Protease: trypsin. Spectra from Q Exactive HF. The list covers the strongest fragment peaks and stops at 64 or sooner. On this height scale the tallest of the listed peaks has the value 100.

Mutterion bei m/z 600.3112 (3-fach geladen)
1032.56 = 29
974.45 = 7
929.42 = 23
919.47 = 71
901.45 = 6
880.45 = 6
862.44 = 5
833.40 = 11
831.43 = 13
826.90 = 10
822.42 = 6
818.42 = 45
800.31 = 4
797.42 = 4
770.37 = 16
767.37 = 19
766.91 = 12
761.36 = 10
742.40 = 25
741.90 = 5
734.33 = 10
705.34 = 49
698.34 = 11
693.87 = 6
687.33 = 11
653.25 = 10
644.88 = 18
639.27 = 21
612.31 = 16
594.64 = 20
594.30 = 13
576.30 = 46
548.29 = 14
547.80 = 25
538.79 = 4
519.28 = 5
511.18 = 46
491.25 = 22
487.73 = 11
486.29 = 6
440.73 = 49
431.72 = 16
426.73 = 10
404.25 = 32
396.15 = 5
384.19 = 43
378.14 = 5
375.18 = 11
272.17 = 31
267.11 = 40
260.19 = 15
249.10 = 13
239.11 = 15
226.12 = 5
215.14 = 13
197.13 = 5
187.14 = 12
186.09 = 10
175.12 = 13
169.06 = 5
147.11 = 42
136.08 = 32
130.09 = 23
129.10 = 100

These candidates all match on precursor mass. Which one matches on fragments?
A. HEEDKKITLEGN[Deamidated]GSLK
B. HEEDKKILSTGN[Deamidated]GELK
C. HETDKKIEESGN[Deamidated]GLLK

A - HEEDKKITLEGN[Deamidated]GSLK. b and y ions matched to peaks: 26 for A, 17 for B and 11 for C.

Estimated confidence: 0.99
Fragment annotation:
- 129.10: y1-H2O+
- 130.09: y1-NH3+
- 147.11: y1+
- 187.14: IT-CO internal
- 197.13: IT-H2O internal
- 215.14: IT internal
- 239.11: a2+
- 249.10: b2-H2O+
- 260.19: y2+
- 267.11: b2+
- 375.18: b6-H2O++
- 378.14: b3-H2O+
- 384.19: b6++
- 396.15: b3+
- 404.25: y4+
- 431.72: b7-H2O++
- 440.73: b7++
- 491.25: b8++
- 511.18: b4+
- 519.28: y5+
- 538.79: b9-H2O++
- 547.80: b9++
- 576.30: y6+
- 594.30: p-H2O+++
- 594.64: p-NH3+++
- 612.31: b10++
- 639.27: b5+
- 644.88: y12++
- 687.33: y7-H2O+
- 693.87: y13-NH3++
- 698.34: b12++
- 705.34: y7+
- 761.36: b14-H2O++
- 766.91: y14++
- 767.37: b6+
- 770.37: b14++
- 818.42: y8+
- 822.42: y15-H2O++
- 826.90: b15++
- 831.43: y15++
- 862.44: b7-H2O+
- 880.45: b7+
- 901.45: y9-H2O+
- 919.47: y9+
- 1032.56: y10+